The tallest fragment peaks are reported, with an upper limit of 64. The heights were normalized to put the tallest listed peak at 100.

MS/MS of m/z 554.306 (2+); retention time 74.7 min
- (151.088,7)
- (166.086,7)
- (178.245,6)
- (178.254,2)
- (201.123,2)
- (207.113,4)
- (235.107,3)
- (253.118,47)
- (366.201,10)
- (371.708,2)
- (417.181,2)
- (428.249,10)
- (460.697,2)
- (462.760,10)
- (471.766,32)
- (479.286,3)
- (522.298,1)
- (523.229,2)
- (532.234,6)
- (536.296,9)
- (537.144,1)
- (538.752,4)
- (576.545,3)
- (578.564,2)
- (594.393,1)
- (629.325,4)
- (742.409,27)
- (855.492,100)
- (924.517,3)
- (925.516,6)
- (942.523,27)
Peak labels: 166.086 y1, 253.118 y2, 366.201 y3, 479.286 y4, 629.325 b5, 742.409 b6, 371.708 b6 2+, 855.492 b7, 428.249 b7 2+, 942.523 b8, 471.766 b8 2+, 235.107 y2-H2O, 924.517 b8-H2O, 462.760 b8-H2O 2+, 201.123 internal-IS
Best hit: RTIEEIISF
Est. probability: 0.99
PTMs: none
Elemental formula: C50H82N12O16
Explained intensity: 83%
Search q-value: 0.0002
Taxon: Homo sapiens
Neutral mass: 1106.597 Da
Order not shown by the fragments: R1-E5

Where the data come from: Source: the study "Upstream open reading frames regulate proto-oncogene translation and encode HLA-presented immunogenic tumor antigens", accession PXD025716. The biological source of the sample is Homo sapiens. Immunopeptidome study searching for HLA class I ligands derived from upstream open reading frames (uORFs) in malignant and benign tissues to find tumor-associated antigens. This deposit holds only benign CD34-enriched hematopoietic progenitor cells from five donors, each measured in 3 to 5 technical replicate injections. Recorded for this sample: material: CD34-enriched hematopoietic progenitor cells from mobilized blood; clinical group: benign (no hematological malignancy); extract: HLA class I peptides (W6/32 immunoaffinity); method: nano-LC-MS/MS, Orbitrap Fusion Lumos, CID, positive. Peptides analyzed as is, no protease digest. Fragmentation type: CID.